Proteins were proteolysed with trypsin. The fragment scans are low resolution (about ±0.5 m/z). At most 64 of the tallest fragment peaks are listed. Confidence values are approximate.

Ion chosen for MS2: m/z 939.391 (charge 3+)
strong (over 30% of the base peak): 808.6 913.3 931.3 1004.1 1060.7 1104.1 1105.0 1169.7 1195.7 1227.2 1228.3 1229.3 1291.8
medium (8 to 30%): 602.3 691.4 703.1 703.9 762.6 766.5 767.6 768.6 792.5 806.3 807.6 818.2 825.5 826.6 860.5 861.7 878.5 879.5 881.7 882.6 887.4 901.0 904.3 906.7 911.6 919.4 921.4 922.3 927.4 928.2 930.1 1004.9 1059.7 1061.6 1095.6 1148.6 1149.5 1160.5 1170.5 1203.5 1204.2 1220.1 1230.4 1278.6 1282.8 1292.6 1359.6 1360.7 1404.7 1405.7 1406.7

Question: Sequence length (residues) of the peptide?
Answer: Peptide length = 23 residues.

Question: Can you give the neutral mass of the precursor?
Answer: It comes to 2815.151 Da, via (m/z − 1.00728) × 3.

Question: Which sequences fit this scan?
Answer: SFEDMSLDELNEKEDDIDEEEER
Posterior probability: 99%

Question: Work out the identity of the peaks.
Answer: 691.4 -> y5, 703.9 -> y11^2, 768.6 -> y12^2, 806.3 -> y6, 825.5 -> y13^2 or b14-H2O^2, 919.4 -> y7, 1004.1 -> y16^2, 1060.7 -> y17^2, 1104.1 -> y18^2, 1149.5 -> y9 or b10-H2O, 1169.7 -> y19^2, 1227.2 -> y20^2, 1278.6 -> y10, 1291.8 -> y21^2

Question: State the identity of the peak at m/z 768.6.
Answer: You are looking at y12^2 at m/z 768.6, which corresponds to the last 12 residues (EKEDDIDEEEER), charge 2+.

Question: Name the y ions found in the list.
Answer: y5, y6, y7, y10, y11, y12, y16, y17, y18, y19, y20 and y21.